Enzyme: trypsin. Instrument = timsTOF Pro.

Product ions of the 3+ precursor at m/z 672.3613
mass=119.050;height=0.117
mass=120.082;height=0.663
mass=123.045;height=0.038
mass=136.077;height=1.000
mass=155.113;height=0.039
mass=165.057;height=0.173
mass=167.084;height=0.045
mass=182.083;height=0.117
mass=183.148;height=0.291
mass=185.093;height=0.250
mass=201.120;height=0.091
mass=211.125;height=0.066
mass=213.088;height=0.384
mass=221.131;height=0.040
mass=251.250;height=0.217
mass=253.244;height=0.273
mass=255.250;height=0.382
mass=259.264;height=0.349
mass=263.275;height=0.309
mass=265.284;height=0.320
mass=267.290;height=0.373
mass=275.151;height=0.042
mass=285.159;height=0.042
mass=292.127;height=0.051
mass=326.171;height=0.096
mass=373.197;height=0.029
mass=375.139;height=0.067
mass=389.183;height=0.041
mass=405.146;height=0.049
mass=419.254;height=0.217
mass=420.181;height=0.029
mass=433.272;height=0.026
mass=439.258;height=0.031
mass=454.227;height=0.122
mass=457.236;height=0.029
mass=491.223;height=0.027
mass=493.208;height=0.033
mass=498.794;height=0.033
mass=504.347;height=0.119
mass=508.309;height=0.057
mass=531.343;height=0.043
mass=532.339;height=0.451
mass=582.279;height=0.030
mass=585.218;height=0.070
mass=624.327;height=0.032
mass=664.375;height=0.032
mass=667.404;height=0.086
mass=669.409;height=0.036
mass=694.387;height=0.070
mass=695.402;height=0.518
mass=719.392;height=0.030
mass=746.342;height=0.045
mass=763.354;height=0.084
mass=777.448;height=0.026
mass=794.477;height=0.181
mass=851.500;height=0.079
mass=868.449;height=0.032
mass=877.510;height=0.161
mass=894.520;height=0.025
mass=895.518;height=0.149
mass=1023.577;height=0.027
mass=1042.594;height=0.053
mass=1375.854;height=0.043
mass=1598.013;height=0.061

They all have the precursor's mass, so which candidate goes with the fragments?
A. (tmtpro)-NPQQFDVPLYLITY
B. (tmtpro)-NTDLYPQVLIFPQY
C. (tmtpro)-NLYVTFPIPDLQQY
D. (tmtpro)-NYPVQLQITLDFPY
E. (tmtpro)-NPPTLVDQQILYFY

Selected: C, (tmtpro)-NLYVTFPIPDLQQY.

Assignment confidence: 0.99
Identified fragments: 120.082 is imm(F), 136.077 is imm(Y), 182.083 is y1, 185.093 is int PD-CO, 213.088 is int PD, 292.127 is y2-H2O, 326.171 is int IPD, 419.254 is b1, 454.227 is int PDLQ, 504.347 is a2, 532.339 is b2, 667.404 is a3, 695.402 is b3, 746.342 is y6-NH3, 763.354 is y6, 777.448 is b4-NH3, 794.477 is b4, 877.510 is b5-H2O, 895.518 is b5, 1042.594 is b6